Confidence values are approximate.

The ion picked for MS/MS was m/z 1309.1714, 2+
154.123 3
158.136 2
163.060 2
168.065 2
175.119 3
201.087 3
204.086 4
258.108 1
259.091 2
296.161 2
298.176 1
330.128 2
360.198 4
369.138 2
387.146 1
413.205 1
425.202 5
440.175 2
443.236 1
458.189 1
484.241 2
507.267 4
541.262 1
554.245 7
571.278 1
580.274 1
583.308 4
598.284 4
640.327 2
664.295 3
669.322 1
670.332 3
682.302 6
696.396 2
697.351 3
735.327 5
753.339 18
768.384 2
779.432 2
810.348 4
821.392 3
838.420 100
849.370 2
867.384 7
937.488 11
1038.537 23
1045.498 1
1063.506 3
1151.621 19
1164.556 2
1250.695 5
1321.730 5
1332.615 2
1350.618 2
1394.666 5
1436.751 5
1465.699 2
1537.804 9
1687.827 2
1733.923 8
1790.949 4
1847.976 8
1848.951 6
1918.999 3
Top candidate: QIAEEQAGGPVTDAVITVPAYFGQR
Assignment confidence: 99%
Calculated mass: 2616.3184 Da | Mass error: +3.8 ppm | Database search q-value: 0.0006 | Neutral mass: 2616.328 Da | Residues whose order the peaks leave open: Q1-E5, P10-V11, P19-A20, G23-Q24
What each peak is: 838.42 -> y7 | 1038.54 -> y9 | 1151.62 -> y10 | 753.34 -> b7-NH3 | 937.49 -> y8 | 1537.80 -> y14 | 1847.98 -> y18 | 1733.92 -> y16 | 867.38 -> b9-NH3 | 554.25 -> b5-NH3 | 682.30 -> b6-NH3 | 1436.75 -> y13 | 1321.73 -> y12 | 425.20 -> b4-NH3 | 1250.70 -> y11 | 583.31 -> int. PVTDAV | 1790.95 -> y17 | 507.27 -> y4 | 360.20 -> y3 | 175.12 -> y1 | 1063.51 -> b11-NH3 | 1919.00 -> y19 | 670.33 -> y5 | 201.09 -> int. AE | 821.39 -> y7-NH3 | 330.13 -> int. AEE | 484.24 -> int. PVTDA | 1350.62 -> b14-NH3 | 296.16 -> b3-NH3 | 1164.56 -> b12-NH3 | 259.09 -> int. EE | 258.11 -> int. EQ | 571.28 -> b5 | 413.21 -> int. PVTD | 458.19 -> int. AEEQ | 298.18 -> int. PVT

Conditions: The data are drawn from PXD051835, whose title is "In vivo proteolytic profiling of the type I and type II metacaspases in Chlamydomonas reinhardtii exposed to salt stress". Species of origin: Chlamydomonas reinhardtii. The study maps in vivo protease substrates of the two metacaspases (type I and type II) of the green alga Chlamydomonas reinhardtii under standard conditions and salt stress. Wild type and each metacaspase mutant were differentially labelled at protein N-termini, mixed 1:1, and N-terminal peptides enriched, giving four mixed samples (two mutants by two conditions). Conditions of this sample: material: cells; extract: N-terminal peptides enriched by strong cation exchange; mix: wild type (light label) and metacaspase mutant (heavy label). Proteins were proteolysed with trypsin. Precursors were fragmented using HCD; instrument: Q Exactive HF.